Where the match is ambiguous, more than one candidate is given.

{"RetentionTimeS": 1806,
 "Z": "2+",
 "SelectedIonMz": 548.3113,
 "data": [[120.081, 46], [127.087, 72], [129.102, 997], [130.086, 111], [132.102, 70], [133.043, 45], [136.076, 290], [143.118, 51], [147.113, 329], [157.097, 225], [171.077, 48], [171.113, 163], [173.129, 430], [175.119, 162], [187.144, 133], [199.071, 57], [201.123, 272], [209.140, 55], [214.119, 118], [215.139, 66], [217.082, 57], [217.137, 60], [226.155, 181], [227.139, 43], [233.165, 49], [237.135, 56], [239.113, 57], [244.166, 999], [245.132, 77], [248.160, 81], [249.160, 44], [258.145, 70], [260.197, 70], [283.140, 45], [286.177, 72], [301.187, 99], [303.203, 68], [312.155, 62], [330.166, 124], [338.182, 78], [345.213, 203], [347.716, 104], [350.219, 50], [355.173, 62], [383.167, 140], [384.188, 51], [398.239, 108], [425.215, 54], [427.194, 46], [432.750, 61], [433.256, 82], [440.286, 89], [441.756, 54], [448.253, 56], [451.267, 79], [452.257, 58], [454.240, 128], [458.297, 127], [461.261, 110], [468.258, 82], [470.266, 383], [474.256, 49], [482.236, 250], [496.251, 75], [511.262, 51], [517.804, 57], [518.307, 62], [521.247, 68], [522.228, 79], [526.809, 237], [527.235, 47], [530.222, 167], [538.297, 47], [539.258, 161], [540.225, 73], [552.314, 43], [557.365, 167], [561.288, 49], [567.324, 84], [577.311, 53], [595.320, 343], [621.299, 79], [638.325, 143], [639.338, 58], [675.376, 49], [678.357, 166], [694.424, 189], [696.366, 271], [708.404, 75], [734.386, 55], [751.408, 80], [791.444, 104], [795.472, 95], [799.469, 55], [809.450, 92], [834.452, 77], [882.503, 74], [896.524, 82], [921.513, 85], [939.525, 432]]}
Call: [Carbamyl]-IGSTHVLTPK
Confidence: near certain, 99%
Molecular formula: C48H82N14O15
Monoisotopic mass: 1094.6084 Da
Error: -0.3 ppm
Share of listed intensity explained: 53%
Cleavages seen: 9 of 9
Protein match: Syntaxin-binding protein 3 (STXBP3, O00186)
Location: 561-570
Taxon: Homo sapiens
Measured neutral mass: 1094.608 Da
Residues the ladder does not order: none
Assigned peaks:
mz,ion
129.10,a1
130.09,y1-NH3
147.11,y1
157.10,b1
187.14,internal LT-CO
209.14,internal HV-CO
214.12,b2
215.14,internal LT
226.16,y2-H2O
227.14,y2-NH3
237.14,internal HV
239.11,internal TH
244.17,y2
283.14,b3-H2O
338.18,internal THV
345.21,y3
347.72,y6++
350.22,internal HVL
383.17,internal GSTH
384.19,b4-H2O
398.24,y7++
425.22,internal STHV
432.75,y8-H2O++
440.29,y4-H2O
441.76,y8++
451.27,internal THVL
458.30,y4
461.26,y9-H2O++
470.27,y9++
511.26,a5
521.25,b5-H2O
539.26,b5
557.37,y5
638.33,b6
694.42,y6
751.41,b7
795.47,y7
834.45,b8-H2O
882.50,y8
921.51,y9-H2O
939.53,y9

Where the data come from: Species of origin: Homo sapiens. Sample conditions: clinical group: histologically normal; time: adult; material: monocytes; extract: basic reversed-phase peptide fractionation; method: basic reversed-phase fractionation, LTQ Orbitrap Elite; fraction: 11. Note that fragmentation was by HCD.